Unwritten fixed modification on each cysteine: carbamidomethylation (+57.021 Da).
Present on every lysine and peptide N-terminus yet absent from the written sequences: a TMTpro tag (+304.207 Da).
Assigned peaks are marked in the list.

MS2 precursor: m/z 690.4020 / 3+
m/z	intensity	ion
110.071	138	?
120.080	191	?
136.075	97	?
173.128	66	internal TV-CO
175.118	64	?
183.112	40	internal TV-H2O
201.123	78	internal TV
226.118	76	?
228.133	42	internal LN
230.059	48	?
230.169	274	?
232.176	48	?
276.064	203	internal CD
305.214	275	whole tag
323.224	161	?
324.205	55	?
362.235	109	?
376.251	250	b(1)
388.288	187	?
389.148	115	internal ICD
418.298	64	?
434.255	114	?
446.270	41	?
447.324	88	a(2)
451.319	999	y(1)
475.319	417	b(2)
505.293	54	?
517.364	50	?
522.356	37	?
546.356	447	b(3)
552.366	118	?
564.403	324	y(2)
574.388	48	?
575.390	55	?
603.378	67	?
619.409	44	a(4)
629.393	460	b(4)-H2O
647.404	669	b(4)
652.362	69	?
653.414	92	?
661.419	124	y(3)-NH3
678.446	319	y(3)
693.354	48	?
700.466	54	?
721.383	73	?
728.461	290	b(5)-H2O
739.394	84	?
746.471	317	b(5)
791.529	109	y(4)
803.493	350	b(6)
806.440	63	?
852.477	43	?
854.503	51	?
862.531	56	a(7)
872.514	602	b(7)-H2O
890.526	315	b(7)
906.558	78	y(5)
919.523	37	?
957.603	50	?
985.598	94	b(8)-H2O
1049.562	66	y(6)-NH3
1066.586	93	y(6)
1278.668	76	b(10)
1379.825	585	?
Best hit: AVATVGSICDLNLK
Estimated confidence: secure, 99%
Modified residues: only the fixed ones
Chemical formula: C78[13C]14H159N19[15N]4O27S
Theoretical neutral mass: 2068.1848 Da
Bond coverage: 13 of 13
From protein: Filamin-B (Flnb, Q80X90)
Species: Mus musculus
Precursor neutral mass: 2068.184 Da
Peptide ends: one end was not made by the enzyme
Residues the ladder does not order: none

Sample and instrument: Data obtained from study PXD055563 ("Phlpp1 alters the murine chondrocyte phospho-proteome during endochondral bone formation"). The specimen is from Mus musculus. The sample: material: chondrocytes; extract: total protein (unenriched); fraction: 12. Proteolytic enzyme: trypsin. The experiment used Orbitrap Fusion Lumos as its mass spectrometer.